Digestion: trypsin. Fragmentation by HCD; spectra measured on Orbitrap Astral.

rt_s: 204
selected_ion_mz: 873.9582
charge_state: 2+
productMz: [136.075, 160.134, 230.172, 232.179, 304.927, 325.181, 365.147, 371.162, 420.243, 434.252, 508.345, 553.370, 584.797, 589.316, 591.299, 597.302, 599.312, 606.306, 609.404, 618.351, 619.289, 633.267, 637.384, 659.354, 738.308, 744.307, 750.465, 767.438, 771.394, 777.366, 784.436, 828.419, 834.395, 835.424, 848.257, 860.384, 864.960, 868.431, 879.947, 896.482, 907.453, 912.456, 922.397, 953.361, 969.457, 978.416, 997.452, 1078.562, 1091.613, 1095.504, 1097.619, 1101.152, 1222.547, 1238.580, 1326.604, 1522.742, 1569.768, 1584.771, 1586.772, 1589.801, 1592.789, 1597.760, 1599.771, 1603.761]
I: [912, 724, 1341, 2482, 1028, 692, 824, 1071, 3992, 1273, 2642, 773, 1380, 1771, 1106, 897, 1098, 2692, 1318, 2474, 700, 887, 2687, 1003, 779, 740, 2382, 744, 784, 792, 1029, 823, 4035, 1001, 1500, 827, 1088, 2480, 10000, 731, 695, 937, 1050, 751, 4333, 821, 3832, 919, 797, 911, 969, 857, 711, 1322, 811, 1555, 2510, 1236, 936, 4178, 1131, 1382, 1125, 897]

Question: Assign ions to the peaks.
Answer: 508.345: y2+ +GK[TMTpro], 637.384: y3+ +E, 750.465: y4+ +I, 420.243: b1+ +[TMTpro]-D, 606.306: b3+ +AD, 777.366: b5+ +GN, 834.395: b6+ +G, 997.452: b7+ +Y, 1222.547: b9-NH3+, 969.457: a7+, 864.960: precursor-H2O++, 136.075: immonium Y

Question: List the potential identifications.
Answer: [TMTpro]-DADGNGYIEGK[TMTpro] [99%]

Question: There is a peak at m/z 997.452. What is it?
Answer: Peak at m/z 997.452, assigned b7+: the first 7 residues (DADGNGY), charge 1+.